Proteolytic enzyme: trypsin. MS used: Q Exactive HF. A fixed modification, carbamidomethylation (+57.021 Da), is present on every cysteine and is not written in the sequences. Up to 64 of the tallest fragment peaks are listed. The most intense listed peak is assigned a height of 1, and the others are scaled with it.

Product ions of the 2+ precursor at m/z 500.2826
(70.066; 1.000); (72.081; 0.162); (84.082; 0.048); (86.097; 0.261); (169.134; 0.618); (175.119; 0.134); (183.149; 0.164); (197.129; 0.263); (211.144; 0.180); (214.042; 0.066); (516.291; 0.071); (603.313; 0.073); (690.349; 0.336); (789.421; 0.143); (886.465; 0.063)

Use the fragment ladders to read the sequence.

A neutral mass of 998.551 Da follows from the precursor at m/z 500.2826 with charge 2+.

Starting from water plus a proton (19.018), the y series reads from the C-terminus:
y1 175.119: +156.101 = R
y? 516.291: +341.172 = a stretch of undetermined residues
y? 603.313: +87.022 = S
y? 690.349: +87.036 = S
y? 789.421: +99.072 = V
y? 886.465: +97.044 = P
Last y ion to MH+: 113.09 = L/I

Combined: LPVSS<341.172>R. These steps give only the mass of each gap. Each L may be isoleucine.

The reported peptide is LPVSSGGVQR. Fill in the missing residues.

GGVQ accounts for the 341.172 gap (calc. 341.170).
Peptide mass: 998.551 Da (calculated).

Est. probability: 0.99
What each peak is: 70.066 = imm P, 72.081 = imm V, 86.097 = imm L/I, 169.134 = int PV-CO, 175.119 = y1, 183.149 = a2, 197.129 = int PV, 211.144 = b2, 516.291 = y5, 603.313 = y6, 690.349 = y7, 789.421 = y8, 886.465 = y9